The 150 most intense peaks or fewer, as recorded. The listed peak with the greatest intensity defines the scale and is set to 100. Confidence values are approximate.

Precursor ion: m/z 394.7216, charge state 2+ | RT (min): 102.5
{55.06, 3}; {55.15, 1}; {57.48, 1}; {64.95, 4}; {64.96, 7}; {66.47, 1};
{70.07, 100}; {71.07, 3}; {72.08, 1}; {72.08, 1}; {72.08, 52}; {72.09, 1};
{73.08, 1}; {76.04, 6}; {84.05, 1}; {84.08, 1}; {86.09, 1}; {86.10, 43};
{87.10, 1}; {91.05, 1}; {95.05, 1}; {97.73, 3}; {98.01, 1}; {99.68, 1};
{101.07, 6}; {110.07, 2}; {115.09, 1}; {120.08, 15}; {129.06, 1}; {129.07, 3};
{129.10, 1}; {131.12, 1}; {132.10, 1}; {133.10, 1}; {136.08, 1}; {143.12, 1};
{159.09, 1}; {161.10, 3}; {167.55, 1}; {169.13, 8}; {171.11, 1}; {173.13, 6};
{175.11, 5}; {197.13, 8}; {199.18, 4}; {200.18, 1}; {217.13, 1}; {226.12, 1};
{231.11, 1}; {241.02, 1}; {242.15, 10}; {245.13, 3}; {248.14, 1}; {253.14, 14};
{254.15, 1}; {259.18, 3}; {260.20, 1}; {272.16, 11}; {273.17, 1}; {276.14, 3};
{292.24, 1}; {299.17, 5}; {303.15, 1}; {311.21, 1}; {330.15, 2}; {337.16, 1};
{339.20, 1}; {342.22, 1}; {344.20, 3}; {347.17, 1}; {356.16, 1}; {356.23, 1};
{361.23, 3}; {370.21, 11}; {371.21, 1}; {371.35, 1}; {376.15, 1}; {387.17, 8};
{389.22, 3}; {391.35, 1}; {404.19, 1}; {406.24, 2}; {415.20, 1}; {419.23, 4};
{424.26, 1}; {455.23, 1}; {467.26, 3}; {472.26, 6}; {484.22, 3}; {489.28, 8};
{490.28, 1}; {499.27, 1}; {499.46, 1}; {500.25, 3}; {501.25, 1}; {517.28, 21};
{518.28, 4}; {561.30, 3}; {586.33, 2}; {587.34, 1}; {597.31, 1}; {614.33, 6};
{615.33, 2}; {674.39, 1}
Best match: AGLQFPVG [98%]
Modifications: none; Chemical formula: C37H57N9O10; Calculated mass: 787.4228 Da; Error: +7.4 ppm; Matched intensity: 77%; Peptide ends: one end was not made by the enzyme; Residues whose order the peaks leave open: A1-G2
Fragment annotation:
76.04,y1 +G
175.11,y2 +V
272.16,y3 +P
419.23,y4 +F
129.07,b2 +AG
242.15,b3 +L
370.21,b4 +Q
517.28,b5 +F
614.33,b6 +P
499.27,b5-H2O
500.25,b5-NH3
597.31,b6-NH3
101.07,a2
342.22,a4
489.28,a5
586.33,a6
143.12,internal GL-CO
169.13,internal PV-CO
171.11,internal GL
197.13,internal PV
217.13,internal FP-CO
245.13,internal FP
248.14,internal QF-CO
276.14,internal QF
299.17,internal GLQ
344.20,internal FPV
389.22,internal LQF
472.26,internal QFPV
70.07,immonium P
72.08,immonium V
84.05,immonium Q-NH3
86.10,immonium L/I
120.08,immonium F
71.07,immonium P isotope
73.08,immonium V isotope
87.10,immonium L/I isotope
273.17,y3 isotope
371.21,b4 isotope
490.28,a5 isotope
501.25,b5-NH3 isotope
518.28,b5 isotope
587.34,a6 isotope
615.33,b6 isotope

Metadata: The sample is from Nematostella vectensis. The study asks how abiotic stress affects venom (toxin) production in the sea anemone Nematostella vectensis from populations along a latitudinal cline. For proteomics, female polyps from a Massachusetts and a North Carolina population were exposed to a combined stress (heat, salinity, UV) or kept at control conditions, and their proteomes were compared by label-free quantification, with control and stress samples run in pairs and technical triplicates. The digest was prepared with trypsin. Spectra were acquired by HCD fragmentation; the instrument was Q Exactive.